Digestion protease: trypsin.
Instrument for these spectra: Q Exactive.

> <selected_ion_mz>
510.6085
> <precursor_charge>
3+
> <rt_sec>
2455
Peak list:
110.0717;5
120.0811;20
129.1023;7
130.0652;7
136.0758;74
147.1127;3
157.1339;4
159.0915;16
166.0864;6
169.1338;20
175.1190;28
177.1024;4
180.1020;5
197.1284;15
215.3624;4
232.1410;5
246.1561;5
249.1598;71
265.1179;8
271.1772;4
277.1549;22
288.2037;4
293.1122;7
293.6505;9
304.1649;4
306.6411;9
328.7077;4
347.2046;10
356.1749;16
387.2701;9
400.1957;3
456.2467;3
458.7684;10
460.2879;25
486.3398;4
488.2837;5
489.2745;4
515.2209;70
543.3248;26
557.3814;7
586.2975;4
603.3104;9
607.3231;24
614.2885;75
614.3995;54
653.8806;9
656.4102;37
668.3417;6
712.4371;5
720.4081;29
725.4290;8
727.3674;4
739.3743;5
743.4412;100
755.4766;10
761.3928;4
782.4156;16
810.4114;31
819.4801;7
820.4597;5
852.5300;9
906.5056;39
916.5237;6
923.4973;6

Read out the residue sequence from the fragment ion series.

For precursor m/z 510.6085 and charge 3+: neutral mass 1528.804 Da.

y ladder from the C-terminus, baseline water + proton = 19.018:
y1 175.1190: +156.1012 = R
y2 246.1561: +71.0371 = A
y3 347.2046: +101.0485 = T
y4 460.2879: +113.0833 = L/I
y5 607.3231: +147.0352 = M(+15.99)
y6 720.4081: +113.0850 = L/I
y7 819.4801: +99.0720 = V
y8 916.5237: +97.0436 = P
Last y -> MH+ (whole peptide): 613.29 = a stretch of undetermined residues

b series, N-terminal residue first, counted from a proton (1.007):
b? 400.1957: +399.1884 = a stretch of undetermined residues
b? 515.2209: +115.0252 = D
b? 614.2885: +99.0676 = V
b? 810.4114: +196.1229 = maybe P + V; order not shown
b? 923.4973: +113.0859 = L/I

Sequence with mass gaps: <399.1884>DVPVLM[+15.9949]LTAR. Each L may be isoleucine.

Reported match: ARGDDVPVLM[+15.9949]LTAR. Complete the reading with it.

ARGD accounts for the 399.1884 gap (calc. 399.187).
Whole peptide: calculated 1528.803 Da, measured 1528.804.

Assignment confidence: 99%
Fragment assignments: b6 614.2885 | b5 515.2209 | y6-CH4SO 656.4102 | b8 810.4114 | y6 720.4081 | y1 175.1190 | y5-CH4SO 543.3248 | y4 460.2879 | y5 607.3231 | a8 782.4156 | b7++ 356.1749 | y3 347.2046 | y8++ 458.7684 | y7-CH4SO 755.4766 | y8-CH4SO 852.5300 | y7 819.4801 | y8 916.5237 | b9 923.4973 | y2 246.1561 | p-CH4SO+++ 489.2745 | y5++ 304.1649 | a6 586.2975 | b4 400.1957